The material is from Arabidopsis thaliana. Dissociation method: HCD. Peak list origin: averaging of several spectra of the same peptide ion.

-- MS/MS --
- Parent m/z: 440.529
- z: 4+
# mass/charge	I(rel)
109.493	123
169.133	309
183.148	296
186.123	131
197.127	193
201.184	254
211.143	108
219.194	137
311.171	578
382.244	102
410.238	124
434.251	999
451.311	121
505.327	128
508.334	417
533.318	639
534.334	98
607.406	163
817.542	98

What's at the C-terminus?
K (lysine).

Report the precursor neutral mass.
Neutral mass: 1758.087 Da; formula: (m/z − 1.00728) × 4.

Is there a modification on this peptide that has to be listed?
Yes, record an iTRAQ 8-plex tag on the N-terminus and an iTRAQ 8-plex tag on K11.

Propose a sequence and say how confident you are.
(itraq8)-EVPVNVPIVGK(itraq8) [0.99]

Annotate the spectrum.
169.133 int VP-CO
183.148 int PI-CO
197.127 int VP
211.143 int PI
311.171 int PVN
410.238 int VPVN
434.251 b1+
451.311 y1+
505.327 a2+
508.334 y2+
533.318 b2+
607.406 y3+
817.542 y5+

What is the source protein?
Ferredoxin-dependent glutamate synthase 1, chloroplastic/mitochondrial (GLU1, Q9ZNZ7), residues 214 to 224.

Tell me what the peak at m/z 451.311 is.
Assignment for m/z 451.311: y1+, i.e. the last residue (K), charge 1+.